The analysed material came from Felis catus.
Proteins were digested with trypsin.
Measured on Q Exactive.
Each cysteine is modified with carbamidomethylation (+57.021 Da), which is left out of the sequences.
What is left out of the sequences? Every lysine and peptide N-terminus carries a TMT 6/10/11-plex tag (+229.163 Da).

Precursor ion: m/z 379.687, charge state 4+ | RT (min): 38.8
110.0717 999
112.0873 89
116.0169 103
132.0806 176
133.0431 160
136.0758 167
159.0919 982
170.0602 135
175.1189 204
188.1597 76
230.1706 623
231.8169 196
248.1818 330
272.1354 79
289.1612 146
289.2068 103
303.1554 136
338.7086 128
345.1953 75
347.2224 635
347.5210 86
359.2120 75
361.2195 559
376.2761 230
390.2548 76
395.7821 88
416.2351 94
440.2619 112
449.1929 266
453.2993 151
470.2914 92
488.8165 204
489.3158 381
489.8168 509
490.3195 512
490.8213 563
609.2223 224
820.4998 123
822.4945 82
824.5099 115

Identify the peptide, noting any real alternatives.
TRPHWCCNR - high

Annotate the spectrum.
| m/z | ion |
|---|---|
| 110.0717 | imm(H) |
| 159.0919 | imm(W) |
| 230.1706 | tag ion |
| 361.2195 | b4^2 |
| 449.1929 | y3 |
| 609.2223 | y4 |
| 175.1189 | y1 |
| 133.0431 | imm(C(cam)) |
| 289.1612 | y2 |
| 470.2914 | b2-NH3 |
| 112.0873 | imm(R-NH3) |
| 272.1354 | y2-NH3 |

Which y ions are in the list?
y1, y2, y3 and y4.